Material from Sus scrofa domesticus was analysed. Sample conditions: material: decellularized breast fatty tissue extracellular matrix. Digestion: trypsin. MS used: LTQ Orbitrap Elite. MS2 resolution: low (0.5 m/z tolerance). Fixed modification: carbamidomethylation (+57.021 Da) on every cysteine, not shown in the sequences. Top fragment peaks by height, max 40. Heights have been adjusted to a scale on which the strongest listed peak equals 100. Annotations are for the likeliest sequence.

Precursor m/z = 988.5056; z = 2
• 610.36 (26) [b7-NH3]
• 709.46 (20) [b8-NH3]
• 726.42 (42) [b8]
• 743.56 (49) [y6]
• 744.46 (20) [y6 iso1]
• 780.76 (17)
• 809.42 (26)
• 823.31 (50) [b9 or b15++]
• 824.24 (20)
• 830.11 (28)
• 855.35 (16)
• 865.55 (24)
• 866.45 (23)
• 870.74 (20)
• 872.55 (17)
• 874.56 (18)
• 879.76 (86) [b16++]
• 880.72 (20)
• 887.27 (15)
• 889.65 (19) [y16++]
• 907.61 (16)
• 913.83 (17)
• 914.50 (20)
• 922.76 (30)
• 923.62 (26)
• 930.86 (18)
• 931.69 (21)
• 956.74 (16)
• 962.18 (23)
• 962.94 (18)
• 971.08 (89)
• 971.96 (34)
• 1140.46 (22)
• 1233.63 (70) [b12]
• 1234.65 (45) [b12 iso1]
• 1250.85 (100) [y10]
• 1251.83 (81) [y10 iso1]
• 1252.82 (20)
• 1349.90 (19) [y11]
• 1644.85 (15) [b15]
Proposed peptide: VVGGENAVPHSWPWQISL
Match confidence: 90%
Modified residues: none
Monoisotopic mass: 1974.9952 Da
Error: +0.7 ppm
Explained intensity: 51%
Cleavages seen: 6 of 17
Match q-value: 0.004
Peptide ends: one end was not made by the enzyme
Residues whose order the peaks leave open: G3-A7, P9-W12, P13-Q15, S17-L18